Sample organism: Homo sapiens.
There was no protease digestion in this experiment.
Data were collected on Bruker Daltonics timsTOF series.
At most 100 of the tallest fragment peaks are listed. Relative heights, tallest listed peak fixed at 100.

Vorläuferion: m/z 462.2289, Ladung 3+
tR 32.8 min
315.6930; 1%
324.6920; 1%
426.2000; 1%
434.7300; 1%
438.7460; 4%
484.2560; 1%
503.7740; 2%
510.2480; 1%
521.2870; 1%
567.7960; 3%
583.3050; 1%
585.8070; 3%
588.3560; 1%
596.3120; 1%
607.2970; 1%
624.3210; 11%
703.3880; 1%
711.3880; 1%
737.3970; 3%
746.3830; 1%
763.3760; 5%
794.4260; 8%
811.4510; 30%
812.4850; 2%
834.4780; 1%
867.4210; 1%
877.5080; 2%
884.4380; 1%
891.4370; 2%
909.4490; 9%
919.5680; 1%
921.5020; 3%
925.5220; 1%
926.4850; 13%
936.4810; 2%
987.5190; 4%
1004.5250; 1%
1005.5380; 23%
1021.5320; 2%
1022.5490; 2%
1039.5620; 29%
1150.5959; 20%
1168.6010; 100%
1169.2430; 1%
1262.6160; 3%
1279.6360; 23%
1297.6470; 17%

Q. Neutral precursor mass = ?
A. (m/z − 1.00728) × 3 = 1383.665 Da.

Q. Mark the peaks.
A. y6 = 811.4510 | y7 = 926.4850 | y8 = 1039.5620 | y9 = 1168.6010 | y10 = 1297.6470 | y4-NH3 = 624.3210 | y5-NH3 = 737.3970 | y6-NH3 = 794.4260 | y7-NH3 = 909.4490 | y8-NH3 = 1022.5490 | y9-H2O = 1150.5959 | y10-H2O = 1279.6360

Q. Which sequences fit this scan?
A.
1. SEELDGLFRRY 99%

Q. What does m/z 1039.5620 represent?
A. The signal at m/z 1039.5620 corresponds to y8, namely the last 8 residues (LDGLFRRY), charge 1+.

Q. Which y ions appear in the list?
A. y6, y7, y8, y9 and y10.